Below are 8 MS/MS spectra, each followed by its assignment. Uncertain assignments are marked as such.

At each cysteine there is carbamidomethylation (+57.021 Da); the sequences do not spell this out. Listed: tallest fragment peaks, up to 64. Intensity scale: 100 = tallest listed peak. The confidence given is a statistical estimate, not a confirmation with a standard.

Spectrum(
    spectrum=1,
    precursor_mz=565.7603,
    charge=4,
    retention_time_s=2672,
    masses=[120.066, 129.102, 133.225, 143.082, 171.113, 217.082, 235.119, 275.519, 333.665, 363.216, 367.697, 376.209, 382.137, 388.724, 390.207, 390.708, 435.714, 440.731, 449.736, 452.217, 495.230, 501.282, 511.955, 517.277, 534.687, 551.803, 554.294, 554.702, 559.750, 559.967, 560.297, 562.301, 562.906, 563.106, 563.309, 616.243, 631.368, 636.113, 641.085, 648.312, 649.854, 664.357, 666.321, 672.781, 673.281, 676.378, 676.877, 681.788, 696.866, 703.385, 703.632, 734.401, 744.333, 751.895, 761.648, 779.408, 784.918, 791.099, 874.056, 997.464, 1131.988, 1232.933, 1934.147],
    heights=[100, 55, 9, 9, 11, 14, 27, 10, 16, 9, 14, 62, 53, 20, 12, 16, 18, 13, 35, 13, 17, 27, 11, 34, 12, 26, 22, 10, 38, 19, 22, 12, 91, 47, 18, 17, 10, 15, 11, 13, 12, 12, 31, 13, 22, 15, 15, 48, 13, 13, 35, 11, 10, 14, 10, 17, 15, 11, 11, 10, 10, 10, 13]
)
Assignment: DEHFSKMAAETDPHKSSEIT
Match confidence: strong
Calculated monoisotopic mass: 2259.0114 Da; Intensity explained: 26%; Termini: one end was not made by the enzyme; Residues the ladder does not order: D1-H3, F4-S5, M7-D12, P13-H14, K15-I19
Assignments: 120.066 -> y1, 217.082 -> a2, 363.216 -> internal-PHK, 382.137 -> b3, 440.731 -> y8-H2O(2+), 449.736 -> y8(2+), 616.243 -> b5, 664.357 -> y6, 666.321 -> internal-PHKSSE, 672.781 -> b12-H2O(2+), 681.788 -> b12(2+), 744.333 -> b6

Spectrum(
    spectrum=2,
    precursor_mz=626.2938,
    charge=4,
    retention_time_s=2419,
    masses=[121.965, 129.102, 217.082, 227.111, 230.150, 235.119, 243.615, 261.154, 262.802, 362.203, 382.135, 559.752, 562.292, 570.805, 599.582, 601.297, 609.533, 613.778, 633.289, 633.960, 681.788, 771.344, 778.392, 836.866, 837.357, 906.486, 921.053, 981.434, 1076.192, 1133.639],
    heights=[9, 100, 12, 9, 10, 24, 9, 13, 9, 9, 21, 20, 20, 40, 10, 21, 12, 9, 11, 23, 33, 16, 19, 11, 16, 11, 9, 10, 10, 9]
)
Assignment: DEHFSKMAAETDPHKSSEITKN
Match confidence: strong
Calculated monoisotopic mass: 2501.1493 Da; Intensity explained: 33%; Termini: one end was not made by the enzyme; Residues the ladder does not order: D1-H3, F4-D12, P13-H14, S16-I19, K21-N22
Assignments: 217.082 -> a2, 261.154 -> y2, 362.203 -> y3, 382.135 -> b3, 562.292 -> y10-NH3(2+), 570.805 -> y10(2+), 681.788 -> b12(2+), 778.392 -> y7, 906.486 -> y8

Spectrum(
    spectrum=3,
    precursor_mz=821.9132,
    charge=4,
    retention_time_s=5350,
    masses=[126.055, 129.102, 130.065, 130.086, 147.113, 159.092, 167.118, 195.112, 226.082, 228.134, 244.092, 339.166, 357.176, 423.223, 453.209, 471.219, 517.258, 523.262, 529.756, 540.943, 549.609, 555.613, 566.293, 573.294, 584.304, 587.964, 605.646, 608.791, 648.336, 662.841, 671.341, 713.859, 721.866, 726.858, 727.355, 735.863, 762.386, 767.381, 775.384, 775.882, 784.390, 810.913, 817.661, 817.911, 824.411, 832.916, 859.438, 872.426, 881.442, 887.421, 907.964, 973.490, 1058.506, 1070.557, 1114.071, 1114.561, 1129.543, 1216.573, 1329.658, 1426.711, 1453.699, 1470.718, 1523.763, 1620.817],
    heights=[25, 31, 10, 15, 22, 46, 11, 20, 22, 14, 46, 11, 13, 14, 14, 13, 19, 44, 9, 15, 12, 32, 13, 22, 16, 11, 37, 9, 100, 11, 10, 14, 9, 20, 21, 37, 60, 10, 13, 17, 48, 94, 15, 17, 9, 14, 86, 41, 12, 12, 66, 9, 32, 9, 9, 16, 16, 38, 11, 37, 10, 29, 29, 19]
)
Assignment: no peptide assigned

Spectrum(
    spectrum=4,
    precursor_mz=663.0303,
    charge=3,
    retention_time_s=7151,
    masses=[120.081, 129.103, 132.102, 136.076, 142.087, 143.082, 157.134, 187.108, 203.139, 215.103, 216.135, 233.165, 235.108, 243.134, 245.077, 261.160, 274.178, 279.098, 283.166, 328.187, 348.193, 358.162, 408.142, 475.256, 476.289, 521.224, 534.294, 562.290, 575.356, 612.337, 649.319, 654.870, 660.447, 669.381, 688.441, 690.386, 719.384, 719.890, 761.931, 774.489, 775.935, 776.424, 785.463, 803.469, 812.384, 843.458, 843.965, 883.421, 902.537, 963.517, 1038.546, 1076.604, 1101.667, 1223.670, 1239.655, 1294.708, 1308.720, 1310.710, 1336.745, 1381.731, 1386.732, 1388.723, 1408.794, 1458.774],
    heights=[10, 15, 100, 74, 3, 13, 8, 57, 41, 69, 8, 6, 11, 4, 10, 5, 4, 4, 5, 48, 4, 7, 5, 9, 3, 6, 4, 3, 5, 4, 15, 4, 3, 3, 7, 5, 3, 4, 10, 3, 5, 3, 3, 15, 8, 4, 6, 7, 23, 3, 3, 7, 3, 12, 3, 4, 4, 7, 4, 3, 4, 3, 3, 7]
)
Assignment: DVLFSKLVKYDELYAAL
Match confidence: very strong
Calculated monoisotopic mass: 1986.0714 Da; Intensity explained: 77%; Termini: one end was not made by the enzyme; Residues the ladder does not order: D1-V2, K9-D11
Assignments: 120.081 -> imm F, 132.102 -> y1, 136.076 -> imm Y, 143.082 -> internal-AA, 187.108 -> a2, 203.139 -> y2, 215.103 -> b2, 216.135 -> internal-SK, 233.165 -> internal-LF-CO, 235.108 -> internal-FS, 243.134 -> internal-EL, 245.077 -> internal-DE, 261.160 -> internal-LF, 274.178 -> y3, 279.098 -> internal-YD, 328.187 -> b3, 348.193 -> internal-LFS, 358.162 -> internal-DEL, 408.142 -> internal-YDE, 475.256 -> b4, 476.289 -> internal-LFSK, 521.224 -> internal-YDEL, 534.294 -> a5, 562.290 -> b5, 654.870 -> b11(2+), 690.386 -> b6, 719.384 -> b12(2+), 719.890 -> b12(2+) M+1, 775.935 -> b13(2+), 785.463 -> b7-H2O, 803.469 -> b7, 902.537 -> b8, 1308.720 -> b11, 1408.794 -> y12-NH3

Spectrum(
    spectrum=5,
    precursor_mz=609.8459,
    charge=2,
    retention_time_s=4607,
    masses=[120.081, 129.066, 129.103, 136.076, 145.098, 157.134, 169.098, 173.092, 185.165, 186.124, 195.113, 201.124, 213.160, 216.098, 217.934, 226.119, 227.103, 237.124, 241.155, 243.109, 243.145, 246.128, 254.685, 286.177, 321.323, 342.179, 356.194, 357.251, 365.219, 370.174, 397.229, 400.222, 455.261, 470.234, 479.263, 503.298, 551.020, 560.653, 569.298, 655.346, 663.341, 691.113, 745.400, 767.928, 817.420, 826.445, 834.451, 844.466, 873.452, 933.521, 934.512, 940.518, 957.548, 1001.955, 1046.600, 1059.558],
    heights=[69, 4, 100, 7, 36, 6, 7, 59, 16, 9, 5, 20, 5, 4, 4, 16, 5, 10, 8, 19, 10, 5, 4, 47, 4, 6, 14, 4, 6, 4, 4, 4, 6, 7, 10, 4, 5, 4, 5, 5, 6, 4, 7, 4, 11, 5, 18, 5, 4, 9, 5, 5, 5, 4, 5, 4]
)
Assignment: TALVNQLNKFA
Match confidence: very strong
Calculated monoisotopic mass: 1217.6768 Da; Intensity explained: 55%; Termini: one end was not made by the enzyme; Residues the ladder does not order: T1-A2, N5-L7, F10-A11
Assignments: 120.081 -> imm F, 145.098 -> a2, 173.092 -> b2, 185.165 -> internal-LV-CO, 213.160 -> internal-LV, 237.124 -> y2, 243.109 -> internal-NQ, 243.145 -> internal-NK, 286.177 -> b3, 342.179 -> internal-VNQ, 356.194 -> internal-NQL, 365.219 -> y3, 455.261 -> internal-LVNQ, 470.234 -> internal-NQLN, 479.263 -> y4, 503.298 -> internal-LNKF, 817.420 -> y7-NH3, 834.451 -> y7, 933.521 -> y8, 1046.600 -> y9

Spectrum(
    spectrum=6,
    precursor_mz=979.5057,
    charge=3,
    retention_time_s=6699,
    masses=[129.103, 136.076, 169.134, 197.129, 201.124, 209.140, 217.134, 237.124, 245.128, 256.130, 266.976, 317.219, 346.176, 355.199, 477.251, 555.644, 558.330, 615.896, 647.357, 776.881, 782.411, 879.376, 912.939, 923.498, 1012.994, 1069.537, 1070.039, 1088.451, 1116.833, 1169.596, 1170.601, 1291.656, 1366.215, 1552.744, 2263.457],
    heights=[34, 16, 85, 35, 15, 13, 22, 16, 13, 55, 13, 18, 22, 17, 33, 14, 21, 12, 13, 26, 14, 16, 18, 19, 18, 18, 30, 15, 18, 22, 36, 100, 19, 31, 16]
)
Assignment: SAPVPFTVLSLTGNPCKEDYLAVCGLK
Match confidence: strong
Calculated monoisotopic mass: 2935.4824 Da; Intensity explained: 77%; Termini: one end was not made by the enzyme; Residues the ladder does not order: S1-P3, P5-F6, T7-V8, S10-L11, T12-N14, P15-D19, Y20-L21, A22-V23, G25-K27
Assignments: 129.103 -> y1-H2O, 136.076 -> imm Y, 169.134 -> internal-PV-CO, 197.129 -> internal-PV, 201.124 -> internal-TV, 217.134 -> internal-PF-CO, 245.128 -> internal-PF, 256.130 -> b3, 317.219 -> y3, 346.176 -> internal-PFT, 355.199 -> b4, 477.251 -> y4, 558.330 -> internal-PFTVL, 647.357 -> y6, 776.881 -> y13(2+), 912.939 -> y16(2+), 923.498 -> y8, 1012.994 -> y18(2+), 1069.537 -> y19(2+), 1070.039 -> y19(2+) M+1, 1169.596 -> y21(2+), 1291.656 -> y23(2+), 1552.744 -> y13

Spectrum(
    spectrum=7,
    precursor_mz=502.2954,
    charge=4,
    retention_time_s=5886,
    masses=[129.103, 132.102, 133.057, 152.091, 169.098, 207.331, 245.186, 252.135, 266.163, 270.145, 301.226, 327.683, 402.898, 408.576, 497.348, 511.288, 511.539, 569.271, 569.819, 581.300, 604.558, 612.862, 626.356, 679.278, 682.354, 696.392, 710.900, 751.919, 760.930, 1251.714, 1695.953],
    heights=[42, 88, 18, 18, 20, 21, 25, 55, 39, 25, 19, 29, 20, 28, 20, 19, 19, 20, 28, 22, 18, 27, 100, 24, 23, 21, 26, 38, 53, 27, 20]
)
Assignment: HKSSEITKNLLPATLQLI
Match confidence: strong
Calculated monoisotopic mass: 2005.1572 Da; Intensity explained: 59%; Termini: one end was not made by the enzyme; Residues the ladder does not order: H1-K2, S3-E5, T7-L10, P12-T14, L15-Q16
Assignments: 132.102 -> y1, 169.098 -> internal-PA, 245.186 -> y2, 252.135 -> internal-PAT-H2O, 266.163 -> b2, 270.145 -> internal-PAT, 511.288 -> internal-PATLQ, 569.271 -> b5, 569.819 -> b10(2+), 626.356 -> b11(2+), 682.354 -> b6, 751.919 -> b14-H2O(2+), 760.930 -> b14(2+), 1251.714 -> b11

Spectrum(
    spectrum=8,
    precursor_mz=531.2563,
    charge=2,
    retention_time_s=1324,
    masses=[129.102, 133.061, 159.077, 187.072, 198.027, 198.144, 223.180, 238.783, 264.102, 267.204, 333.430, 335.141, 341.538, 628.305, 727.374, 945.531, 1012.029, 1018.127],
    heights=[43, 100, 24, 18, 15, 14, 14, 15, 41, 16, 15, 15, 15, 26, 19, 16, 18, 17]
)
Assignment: DAAKNQVAMN
Match confidence: very strong
Calculated monoisotopic mass: 1060.4971 Da; Intensity explained: 55%; Termini: one end was not made by the enzyme; Residues the ladder does not order: D1-A2, A3-Q6
Assignments: 133.061 -> y1, 159.077 -> a2, 187.072 -> b2, 264.102 -> y2, 335.141 -> y3, 628.305 -> b6, 727.374 -> b7

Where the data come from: Protease used: Asp-N. Run on Orbitrap Exploris 480, fragmented with HCD.